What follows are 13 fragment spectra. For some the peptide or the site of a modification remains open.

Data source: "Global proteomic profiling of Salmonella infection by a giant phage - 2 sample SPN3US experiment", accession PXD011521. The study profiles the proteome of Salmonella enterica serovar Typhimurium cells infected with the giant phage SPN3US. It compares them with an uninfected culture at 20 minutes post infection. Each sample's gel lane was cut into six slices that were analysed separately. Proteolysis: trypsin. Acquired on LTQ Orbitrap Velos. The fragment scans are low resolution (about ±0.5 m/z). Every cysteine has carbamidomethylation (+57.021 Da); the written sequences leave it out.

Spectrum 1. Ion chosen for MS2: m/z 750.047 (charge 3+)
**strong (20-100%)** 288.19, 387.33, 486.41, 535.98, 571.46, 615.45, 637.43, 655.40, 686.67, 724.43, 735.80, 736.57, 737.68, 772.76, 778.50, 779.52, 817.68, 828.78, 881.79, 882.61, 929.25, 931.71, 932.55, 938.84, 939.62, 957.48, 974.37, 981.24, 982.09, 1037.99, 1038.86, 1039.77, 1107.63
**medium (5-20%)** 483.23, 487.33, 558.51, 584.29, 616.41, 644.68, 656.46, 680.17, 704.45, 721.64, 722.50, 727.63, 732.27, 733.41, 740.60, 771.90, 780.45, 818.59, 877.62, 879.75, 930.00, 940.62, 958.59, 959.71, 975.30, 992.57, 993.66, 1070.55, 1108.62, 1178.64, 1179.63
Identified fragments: [(288.19, "y2"), (387.33, "y3"), (974.37, "b8"), (931.71, "b17++"), (981.24, "b18++"), (1037.99, "b19++"), (957.48, "b8-NH3"), (958.59, "b8-NH3 iso1"), (975.30, "b8 iso1")]
Best hit: RNDEMQVTPADIFSGVTVLR
Certainty: 90%
Other possibilities: -
PTMs: none
Matched intensity: 20%
Observed mass: 2247.119 Da

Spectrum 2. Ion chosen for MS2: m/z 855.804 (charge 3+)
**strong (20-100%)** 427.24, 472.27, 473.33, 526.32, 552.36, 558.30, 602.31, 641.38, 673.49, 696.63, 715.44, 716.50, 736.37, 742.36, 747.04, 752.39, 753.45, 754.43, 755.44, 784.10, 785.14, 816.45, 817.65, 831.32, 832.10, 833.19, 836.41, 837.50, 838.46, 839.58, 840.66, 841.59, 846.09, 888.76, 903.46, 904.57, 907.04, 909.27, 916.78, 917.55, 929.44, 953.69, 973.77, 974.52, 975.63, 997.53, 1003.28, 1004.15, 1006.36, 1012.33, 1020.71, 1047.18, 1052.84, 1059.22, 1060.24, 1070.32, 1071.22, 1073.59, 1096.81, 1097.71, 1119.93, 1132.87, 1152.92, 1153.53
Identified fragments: [(473.33, "y4"), (602.31, "y5"), (715.44, "y6"), (816.45, "y7"), (903.46, "y8"), (974.52, "y9"), (1073.59, "y10"), (785.14, "y15++"), (1020.71, "y19++"), (1070.32, "y20++"), (1119.93, "y21++"), (427.24, "b4"), (526.32, "b5"), (641.38, "b6"), (754.43, "b7"), (997.53, "b9"), (747.04, "b14++"), (832.10, "b16++"), (1047.18, "b20++"), (1096.81, "b21++"), (736.37, "y14++ or b7-H2O"), (716.50, "y6 iso1"), (755.44, "b7 iso1"), (817.65, "y7 iso1"), (904.57, "y8 iso1"), (975.63, "y9 iso1")]
Best hit: DVLVVDIDQPLEGVVASTIEVINK
Certainty: 99%
Other possibilities: -
PTMs: none
Matched intensity: 48%
Observed mass: 2564.390 Da

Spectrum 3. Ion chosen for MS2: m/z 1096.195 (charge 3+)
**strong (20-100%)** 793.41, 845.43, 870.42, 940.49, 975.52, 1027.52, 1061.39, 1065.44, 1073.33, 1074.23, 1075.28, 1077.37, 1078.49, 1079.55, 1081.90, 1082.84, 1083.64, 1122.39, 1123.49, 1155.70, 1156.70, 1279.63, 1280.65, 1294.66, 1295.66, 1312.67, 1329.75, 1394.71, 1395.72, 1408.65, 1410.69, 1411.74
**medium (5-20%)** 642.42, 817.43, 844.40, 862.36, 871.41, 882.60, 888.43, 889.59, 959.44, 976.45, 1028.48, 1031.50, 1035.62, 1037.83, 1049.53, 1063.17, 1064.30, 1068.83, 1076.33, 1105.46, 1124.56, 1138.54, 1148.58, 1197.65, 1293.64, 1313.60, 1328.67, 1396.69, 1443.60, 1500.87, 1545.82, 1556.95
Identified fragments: [(817.43, "y7"), (888.43, "y8"), (1295.66, "y11"), (1410.69, "y12"), (1082.84, "y20++"), (862.36, "b8"), (975.52, "b9"), (1122.39, "b10"), (882.60, "b17++"), (1443.60, "b27++"), (1556.95, "b29++"), (870.42, "y8-H2O"), (844.40, "b8-H2O"), (1105.46, "b10-NH3"), (976.45, "b9 iso1"), (1123.49, "b10 iso1"), (1411.74, "y12 iso1")]
Best hit: GINESDM[Oxidation]VLM[Oxidation]PDASTAVIDPFYADSTLIIR
Certainty: 60%
Other possibilities: -
Observed mass: 3285.563 Da

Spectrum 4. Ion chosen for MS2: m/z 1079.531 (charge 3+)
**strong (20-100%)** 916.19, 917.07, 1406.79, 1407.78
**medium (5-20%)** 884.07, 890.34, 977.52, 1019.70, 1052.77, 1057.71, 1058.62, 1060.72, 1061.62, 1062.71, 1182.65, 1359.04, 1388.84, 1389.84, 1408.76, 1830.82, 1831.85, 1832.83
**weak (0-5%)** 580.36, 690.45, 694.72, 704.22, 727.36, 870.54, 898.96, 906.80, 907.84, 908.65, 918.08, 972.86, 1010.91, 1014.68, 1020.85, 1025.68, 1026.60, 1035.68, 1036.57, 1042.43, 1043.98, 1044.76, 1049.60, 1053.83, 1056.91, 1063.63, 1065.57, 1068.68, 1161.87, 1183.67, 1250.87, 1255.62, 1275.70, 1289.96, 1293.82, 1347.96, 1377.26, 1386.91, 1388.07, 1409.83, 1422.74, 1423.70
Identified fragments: [(580.36, "y6"), (727.36, "y7"), (890.34, "y8"), (1422.74, "y12"), (1830.82, "y16"), (916.19, "y16++"), (1293.82, "b14"), (1406.79, "b15"), (1255.62, "b24++"), (1407.78, "b15 iso1"), (1423.70, "y12 iso1"), (1831.85, "y16 iso1")]
Best hit: VGTGATGDIATVHLLPPTLM[Oxidation]AQWYFGDSSSK
Certainty: 90%
Other possibilities: -
PTMs: oxidation on M20
Matched intensity: 44%
Observed mass: 3235.571 Da

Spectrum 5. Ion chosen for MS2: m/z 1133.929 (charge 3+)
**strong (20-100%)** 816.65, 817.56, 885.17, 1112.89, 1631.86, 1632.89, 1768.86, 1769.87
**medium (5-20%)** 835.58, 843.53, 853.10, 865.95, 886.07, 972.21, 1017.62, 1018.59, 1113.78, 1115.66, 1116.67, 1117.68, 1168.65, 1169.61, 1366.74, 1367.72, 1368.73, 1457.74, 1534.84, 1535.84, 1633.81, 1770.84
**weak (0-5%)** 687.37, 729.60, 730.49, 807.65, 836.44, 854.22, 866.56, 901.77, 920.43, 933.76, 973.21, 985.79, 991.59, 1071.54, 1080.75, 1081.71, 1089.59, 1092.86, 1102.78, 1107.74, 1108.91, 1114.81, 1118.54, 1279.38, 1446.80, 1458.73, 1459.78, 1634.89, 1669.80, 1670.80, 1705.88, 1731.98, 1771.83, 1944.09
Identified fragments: [(843.53, "y9"), (1071.54, "y11"), (1168.65, "y12"), (1366.74, "y14"), (1534.84, "y16"), (1631.86, "y17"), (816.65, "y17++"), (865.95, "y18++"), (972.21, "y20++"), (920.43, "b8"), (991.59, "b9"), (1457.74, "b13"), (1669.80, "b15"), (835.58, "b15++"), (1768.86, "b16"), (885.17, "b16++"), (1017.62, "b19++"), (1116.67, "b21++"), (1279.38, "b24++"), (853.10, "b24+++"), (1169.61, "y12 iso1"), (1367.72, "y14 iso1"), (1458.73, "b13 iso1"), (1535.84, "y16 iso1"), (1632.89, "y17 iso1"), (1670.80, "b15 iso1"), (1769.87, "b16 iso1")]
Best hit: KRPEQPALATFAM[Oxidation]PDVPPAPTPVEPAVSVATAK
Certainty: 90%
Other possibilities: -
PTMs: oxidation on M13
Matched intensity: 62%
Observed mass: 3398.765 Da

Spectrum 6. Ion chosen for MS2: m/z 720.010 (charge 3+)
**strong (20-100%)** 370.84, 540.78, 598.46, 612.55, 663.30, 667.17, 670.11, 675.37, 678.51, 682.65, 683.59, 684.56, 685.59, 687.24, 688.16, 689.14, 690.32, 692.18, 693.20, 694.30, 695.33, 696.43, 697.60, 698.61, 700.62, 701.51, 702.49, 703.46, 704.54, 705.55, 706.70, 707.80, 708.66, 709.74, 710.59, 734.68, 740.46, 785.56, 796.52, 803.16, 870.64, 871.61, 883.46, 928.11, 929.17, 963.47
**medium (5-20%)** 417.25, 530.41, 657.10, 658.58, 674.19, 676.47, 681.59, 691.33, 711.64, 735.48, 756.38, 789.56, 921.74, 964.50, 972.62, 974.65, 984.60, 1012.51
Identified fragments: [(530.41, "y4"), (740.46, "y6"), (540.78, "y9++"), (598.46, "y10++"), (678.51, "y11++"), (785.56, "y13++"), (972.62, "y17++"), (690.32, "b7"), (963.47, "b9"), (709.74, "b13++"), (928.11, "b17++"), (417.25, "y3 or b4"), (871.61, "y15++ or b16++"), (691.33, "b7 iso1"), (964.50, "b9 iso1")]
Best hit: DVTTGDTLCDPENPIILER
Certainty: 99%
Other possibilities: -
PTMs: only the fixed ones
Matched intensity: 26%
Observed mass: 2157.008 Da

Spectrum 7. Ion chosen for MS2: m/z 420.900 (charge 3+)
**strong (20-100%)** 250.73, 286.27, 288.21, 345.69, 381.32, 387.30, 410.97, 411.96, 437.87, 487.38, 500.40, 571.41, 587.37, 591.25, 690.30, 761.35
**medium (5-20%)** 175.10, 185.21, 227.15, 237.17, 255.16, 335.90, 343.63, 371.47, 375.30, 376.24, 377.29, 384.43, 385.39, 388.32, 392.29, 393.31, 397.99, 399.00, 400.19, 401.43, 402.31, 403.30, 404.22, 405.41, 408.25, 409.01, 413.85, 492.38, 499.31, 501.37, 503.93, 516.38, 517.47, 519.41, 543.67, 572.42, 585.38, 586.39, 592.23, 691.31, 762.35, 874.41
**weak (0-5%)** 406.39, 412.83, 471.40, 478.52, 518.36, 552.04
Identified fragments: [(175.10, "y1"), (288.21, "y2"), (387.30, "y3"), (500.40, "y4"), (250.73, "y4++"), (571.41, "y5"), (286.27, "y5++"), (335.90, "y6++"), (400.19, "y7++"), (591.25, "b5"), (690.30, "b6"), (345.69, "b6++"), (761.35, "b7"), (381.32, "b7++"), (874.41, "b8"), (437.87, "b8++"), (487.38, "b9++"), (543.67, "b10++"), (388.32, "y3 iso1"), (501.37, "y4 iso1"), (572.42, "y5 iso1"), (592.23, "b5 iso1"), (691.31, "b6 iso1"), (762.35, "b7 iso1")]
Best hit: FQGEEVALVLR
Certainty: 99%
Other possibilities: -
PTMs: none
Matched intensity: 66%
Observed mass: 1259.678 Da

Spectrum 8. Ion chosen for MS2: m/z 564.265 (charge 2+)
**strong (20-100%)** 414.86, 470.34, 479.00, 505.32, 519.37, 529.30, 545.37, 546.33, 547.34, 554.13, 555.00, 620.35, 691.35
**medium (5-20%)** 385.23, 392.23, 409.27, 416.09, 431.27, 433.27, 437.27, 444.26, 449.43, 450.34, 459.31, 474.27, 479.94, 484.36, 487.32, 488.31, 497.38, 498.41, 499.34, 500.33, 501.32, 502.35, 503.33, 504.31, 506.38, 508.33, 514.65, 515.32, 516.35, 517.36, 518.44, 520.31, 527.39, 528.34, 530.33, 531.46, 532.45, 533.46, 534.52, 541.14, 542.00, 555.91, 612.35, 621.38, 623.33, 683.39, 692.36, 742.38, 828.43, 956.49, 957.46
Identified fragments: [(392.23, "y3"), (505.32, "y4"), (620.35, "y5"), (691.35, "y6"), (828.43, "y7"), (414.86, "y7++"), (437.27, "b4"), (508.33, "b5"), (623.33, "b6"), (487.32, "y4-H2O"), (488.31, "y4-NH3"), (409.27, "a4"), (555.00, "precursor-H2O++"), (506.38, "y4 iso1"), (621.38, "y5 iso1"), (692.36, "y6 iso1")]
Best hit: VAEHADICGR
Certainty: 99%
Other possibilities: -
PTMs: only the fixed ones
Matched intensity: 28%
Observed mass: 1126.515 Da

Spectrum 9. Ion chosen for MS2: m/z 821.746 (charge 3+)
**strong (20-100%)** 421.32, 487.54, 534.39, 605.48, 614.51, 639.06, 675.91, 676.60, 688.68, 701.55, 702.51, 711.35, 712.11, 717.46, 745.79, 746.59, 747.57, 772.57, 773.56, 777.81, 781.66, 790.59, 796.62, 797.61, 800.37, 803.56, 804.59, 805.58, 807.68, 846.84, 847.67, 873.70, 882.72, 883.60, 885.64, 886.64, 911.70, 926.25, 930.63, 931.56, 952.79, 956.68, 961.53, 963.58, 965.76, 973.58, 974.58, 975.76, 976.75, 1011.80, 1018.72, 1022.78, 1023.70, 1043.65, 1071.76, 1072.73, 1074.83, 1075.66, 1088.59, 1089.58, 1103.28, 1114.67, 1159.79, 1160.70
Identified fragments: [(421.32, "y3"), (534.39, "y4"), (605.48, "y5"), (676.60, "y6"), (973.58, "y9"), (1088.59, "y10"), (1022.78, "y19++"), (639.06, "b12++"), (688.68, "b13++"), (745.79, "b14++"), (965.76, "b19++"), (1071.76, "b21++"), (974.58, "y9 iso1"), (1089.58, "y10 iso1")]
Best hit: GNFTPNAEFNIAVDPEAAALVFR
Certainty: 90%
Other possibilities: -
PTMs: none
Matched intensity: 26%
Observed mass: 2462.216 Da

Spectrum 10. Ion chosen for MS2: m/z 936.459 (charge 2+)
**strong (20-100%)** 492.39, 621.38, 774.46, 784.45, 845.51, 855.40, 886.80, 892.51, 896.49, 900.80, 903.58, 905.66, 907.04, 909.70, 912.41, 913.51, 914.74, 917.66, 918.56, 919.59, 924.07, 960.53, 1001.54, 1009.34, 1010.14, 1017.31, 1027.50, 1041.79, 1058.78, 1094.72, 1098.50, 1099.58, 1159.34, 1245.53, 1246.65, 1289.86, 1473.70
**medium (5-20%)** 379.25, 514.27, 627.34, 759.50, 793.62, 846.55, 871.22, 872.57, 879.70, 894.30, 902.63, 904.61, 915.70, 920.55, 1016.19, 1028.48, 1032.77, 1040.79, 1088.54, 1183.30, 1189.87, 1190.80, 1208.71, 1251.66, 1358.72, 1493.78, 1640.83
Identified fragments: [(379.25, "y3"), (492.39, "y4"), (621.38, "y5"), (784.45, "y6"), (855.40, "y7"), (912.41, "y8"), (1027.50, "y9"), (1098.50, "y10"), (1245.53, "y11"), (1358.72, "y12"), (1473.70, "y13"), (514.27, "b5"), (627.34, "b6"), (774.46, "b7"), (845.51, "b8"), (960.53, "b9"), (1088.54, "b11"), (1251.66, "b12"), (1493.78, "b14"), (1640.83, "b15"), (846.55, "b8 iso1"), (913.51, "y8 iso1"), (1028.48, "y9 iso1"), (1099.58, "y10 iso1"), (1246.65, "y11 iso1")]
Best hit: VDAIDLFADGAYELFGR
Certainty: 99%
Other possibilities: -
PTMs: none
Matched intensity: 48%
Observed mass: 1870.903 Da

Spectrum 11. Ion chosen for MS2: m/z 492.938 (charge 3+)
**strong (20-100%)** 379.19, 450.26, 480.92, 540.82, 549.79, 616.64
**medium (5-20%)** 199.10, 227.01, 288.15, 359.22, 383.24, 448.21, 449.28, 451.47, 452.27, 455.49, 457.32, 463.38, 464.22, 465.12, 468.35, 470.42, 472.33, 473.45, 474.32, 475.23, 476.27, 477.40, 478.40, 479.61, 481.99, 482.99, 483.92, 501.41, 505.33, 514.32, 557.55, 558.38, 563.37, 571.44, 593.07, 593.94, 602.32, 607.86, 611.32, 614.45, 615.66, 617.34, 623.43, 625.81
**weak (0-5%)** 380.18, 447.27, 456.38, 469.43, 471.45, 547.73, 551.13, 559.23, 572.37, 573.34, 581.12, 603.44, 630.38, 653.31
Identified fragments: [(379.19, "y3"), (450.26, "y4"), (625.81, "y12++"), (227.01, "b2"), (383.24, "b4"), (611.32, "b6"), (464.22, "b9++"), (549.79, "b11++"), (505.33, "b10-H2O++"), (540.82, "b11-H2O++"), (380.18, "y3 iso1")]
Best hit: IIGVLDIDSTAFGR
Certainty: 90%
Other possibilities: -
PTMs: none
Matched intensity: 26%
Observed mass: 1475.792 Da

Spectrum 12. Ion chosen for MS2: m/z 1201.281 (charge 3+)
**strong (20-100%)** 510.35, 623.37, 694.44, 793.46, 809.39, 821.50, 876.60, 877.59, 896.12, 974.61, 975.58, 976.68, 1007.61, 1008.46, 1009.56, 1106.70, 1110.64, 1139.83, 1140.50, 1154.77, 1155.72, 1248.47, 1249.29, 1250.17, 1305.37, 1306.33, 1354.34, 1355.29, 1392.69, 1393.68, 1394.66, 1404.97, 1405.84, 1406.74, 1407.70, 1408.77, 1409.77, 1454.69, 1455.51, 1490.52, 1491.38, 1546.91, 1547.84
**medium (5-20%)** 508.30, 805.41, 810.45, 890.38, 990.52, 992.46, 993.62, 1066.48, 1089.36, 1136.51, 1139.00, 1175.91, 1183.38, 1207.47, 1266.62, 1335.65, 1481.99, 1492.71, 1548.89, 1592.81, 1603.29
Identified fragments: [(809.39, "y7"), (1110.64, "y10"), (1266.62, "y12"), (1089.36, "y20++"), (1154.77, "y21++"), (1305.37, "y24++"), (1404.97, "y26++"), (1454.69, "y27++"), (1490.52, "y28++"), (1546.91, "y29++"), (1603.29, "y30++"), (510.35, "b5"), (623.37, "b6"), (694.44, "b7"), (793.46, "b8"), (993.62, "b10"), (1106.70, "b11"), (992.46, "y9-NH3"), (876.60, "b9-H2O"), (975.58, "b10-H2O"), (877.59, "b9-H2O iso1"), (976.68, "b10-H2O iso1")]
Best hit: DAPLLIAVTVLTSMETSDLHDLGVTLSPAEHAER
Certainty: 90%
Other possibilities: -
PTMs: none
Matched intensity: 35%
Observed mass: 3600.821 Da

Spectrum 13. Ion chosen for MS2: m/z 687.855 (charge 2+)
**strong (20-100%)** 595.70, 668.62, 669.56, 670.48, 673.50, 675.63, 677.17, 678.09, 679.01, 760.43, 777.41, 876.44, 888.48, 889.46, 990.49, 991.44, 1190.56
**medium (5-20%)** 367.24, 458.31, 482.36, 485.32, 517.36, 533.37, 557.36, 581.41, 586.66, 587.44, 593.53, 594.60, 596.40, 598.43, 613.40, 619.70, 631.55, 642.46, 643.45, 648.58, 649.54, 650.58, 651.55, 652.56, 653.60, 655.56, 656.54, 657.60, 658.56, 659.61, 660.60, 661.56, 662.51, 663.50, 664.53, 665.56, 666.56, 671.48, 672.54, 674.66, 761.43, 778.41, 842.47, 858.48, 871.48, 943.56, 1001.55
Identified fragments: [(533.37, "y5"), (777.41, "y7"), (876.44, "y8"), (990.49, "y9"), (1190.56, "y11"), (631.55, "y12++"), (598.43, "b6"), (842.47, "b8"), (458.31, "y4-H2O"), (858.48, "y8-H2O"), (367.24, "b4-H2O"), (482.36, "b5-NH3"), (778.41, "y7 iso1"), (991.44, "y9 iso1")]
Best hit: LASLNVDEGDTIK
Certainty: 99%
Other possibilities: -
PTMs: none
Matched intensity: 23%
Observed mass: 1373.695 Da